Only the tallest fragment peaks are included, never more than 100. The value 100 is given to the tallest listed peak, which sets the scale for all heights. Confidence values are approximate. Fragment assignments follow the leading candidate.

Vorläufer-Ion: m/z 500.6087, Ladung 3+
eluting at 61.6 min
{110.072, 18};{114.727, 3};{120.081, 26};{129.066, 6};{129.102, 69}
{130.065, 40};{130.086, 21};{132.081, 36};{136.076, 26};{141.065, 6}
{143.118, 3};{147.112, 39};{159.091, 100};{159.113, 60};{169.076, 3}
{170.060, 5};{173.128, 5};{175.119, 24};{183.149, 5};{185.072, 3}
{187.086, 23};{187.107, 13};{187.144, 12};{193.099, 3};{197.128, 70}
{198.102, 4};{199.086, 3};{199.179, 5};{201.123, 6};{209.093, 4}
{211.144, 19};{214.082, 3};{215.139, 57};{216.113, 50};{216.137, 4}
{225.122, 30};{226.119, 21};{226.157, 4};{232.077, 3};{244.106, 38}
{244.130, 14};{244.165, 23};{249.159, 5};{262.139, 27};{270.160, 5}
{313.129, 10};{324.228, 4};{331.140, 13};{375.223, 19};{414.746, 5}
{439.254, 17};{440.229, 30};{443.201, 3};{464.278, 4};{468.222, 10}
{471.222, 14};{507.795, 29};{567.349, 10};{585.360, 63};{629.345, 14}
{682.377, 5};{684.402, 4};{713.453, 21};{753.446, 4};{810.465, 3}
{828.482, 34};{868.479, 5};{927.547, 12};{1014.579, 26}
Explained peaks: 159.091 is immonium W, 129.102 is y1-H2O+, 585.360 is y5+, 159.113 is internal-SV-CO, 215.139 is a2+, 216.113 is internal-GW-CO, 147.112 is y1+, 244.106 is internal-GW, 828.482 is y7+, 225.122 is b2-H2O+, 507.795 is y9++, 262.139 is y2+, 1014.579 is y9+, 130.086 is y1-NH3+, 713.453 is y6+, 375.223 is y3+, 211.144 is internal-PL, 439.254 is internal-PLLD, 629.345 is y11++, 244.130 is y2-H2O+, 187.107 is internal-SV, 331.140 is internal-GWS, 927.547 is y8+, 567.349 is y5-H2O+, 468.222 is b4-H2O+, 313.129 is internal-GWS-H2O, 183.149 is internal-PL-CO, 414.746 is y7++, 464.278 is y8++, 324.228 is internal-PLL, 226.157 is internal-KP, 810.465 is y7-H2O+
Top candidate: ELGWSVDKPLLDK
Estimated probability: 99%
Calculated monoisotopic mass: 1498.8031 Da | Intensity explained: 64% | Bonds covered: 9 of 12 | Residues whose order the peaks leave open: E1-L2, G3-W4, P9-L10

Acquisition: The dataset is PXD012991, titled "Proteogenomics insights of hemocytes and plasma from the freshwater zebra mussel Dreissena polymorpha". This one is from Dreissena polymorpha. Proteins were subjected to digestion with trypsin. Data acquired on Q Exactive.